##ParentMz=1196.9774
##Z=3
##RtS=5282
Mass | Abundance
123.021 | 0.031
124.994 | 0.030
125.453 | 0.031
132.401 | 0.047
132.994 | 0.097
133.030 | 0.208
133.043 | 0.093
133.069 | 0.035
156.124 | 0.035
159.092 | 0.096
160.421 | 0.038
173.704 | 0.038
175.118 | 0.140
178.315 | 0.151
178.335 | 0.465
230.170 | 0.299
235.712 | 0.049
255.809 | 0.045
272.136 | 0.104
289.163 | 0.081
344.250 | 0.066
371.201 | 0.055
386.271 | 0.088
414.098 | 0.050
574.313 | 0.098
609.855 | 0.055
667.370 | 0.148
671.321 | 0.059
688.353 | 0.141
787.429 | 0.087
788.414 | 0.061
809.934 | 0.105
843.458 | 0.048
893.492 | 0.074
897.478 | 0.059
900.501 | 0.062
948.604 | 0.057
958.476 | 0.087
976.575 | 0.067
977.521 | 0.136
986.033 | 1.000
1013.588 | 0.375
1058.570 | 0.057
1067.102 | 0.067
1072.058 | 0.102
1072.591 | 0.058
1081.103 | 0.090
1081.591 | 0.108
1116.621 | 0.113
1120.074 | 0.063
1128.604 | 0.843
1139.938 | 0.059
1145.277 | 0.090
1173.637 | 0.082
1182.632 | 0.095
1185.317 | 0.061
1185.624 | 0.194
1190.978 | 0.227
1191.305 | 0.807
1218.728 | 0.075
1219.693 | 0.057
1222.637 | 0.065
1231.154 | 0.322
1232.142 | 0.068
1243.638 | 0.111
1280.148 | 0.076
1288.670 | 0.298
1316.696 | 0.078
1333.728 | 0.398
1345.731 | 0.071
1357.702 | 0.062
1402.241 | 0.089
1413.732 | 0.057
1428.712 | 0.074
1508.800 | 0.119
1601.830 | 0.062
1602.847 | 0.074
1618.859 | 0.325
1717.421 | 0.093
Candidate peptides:
1. (tmt)-RYTLNVLEDLGDGQK(tmt)ANDDIIVNWVNR (confidence 99%)
Modified residues: a TMT 6/10/11-plex tag on the N-terminus and a TMT 6/10/11-plex tag on K15
Formula: C152[13C]8H256N42[15N]2O49
Calculated mass: 3587.9102 Da
Explained intensity: 70%
Cleavages seen: 19 of 26
Protein match: Plastin-3 (PLS3, P13797)
Residues whose order the peaks leave open: Y2-L4, N5-V6, L7-E8, G11-D12, G13-Q14, W24-V25
Labelled peaks: imm(W) 159.092, y1 175.118, whole tag 230.170, y2-NH3 272.136, y2 289.163, y3-NH3 371.201, b1 386.271, y4 574.313, b8++ 609.855, b9++ 667.370, y5-NH3 671.321, y5 688.353, y6 787.429, b12++ 809.934, y13++ 893.492, y7 900.501, b6 976.575, y15-NH3++ 977.521, y15++ 986.033, y8 1013.588, y17++ 1072.058, b15-NH3++ 1072.591, b15++ 1081.103, b16++ 1116.621, y18-NH3++ 1120.074, y9 1128.604, b17++ 1173.637, precursor-H2O+++ 1190.978, precursor-NH3+++ 1191.305, b18-NH3++ 1222.637, b18++ 1231.154, y10 1243.638, b19-NH3++ 1280.148, b19++ 1288.670, b9-NH3 1316.696, b9 1333.728, y23++ 1413.732, y12 1428.712, b12-NH3 1601.830, b12-NH3 iso1 1602.847, b12 1618.859

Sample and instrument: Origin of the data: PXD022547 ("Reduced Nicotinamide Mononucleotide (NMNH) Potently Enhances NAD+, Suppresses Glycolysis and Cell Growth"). The biological source of the sample is Homo sapiens. Recorded for this sample: material: cultured cells. The protein sample was treated with trypsin for digestion. Instrument: Orbitrap Fusion Lumos, HCD.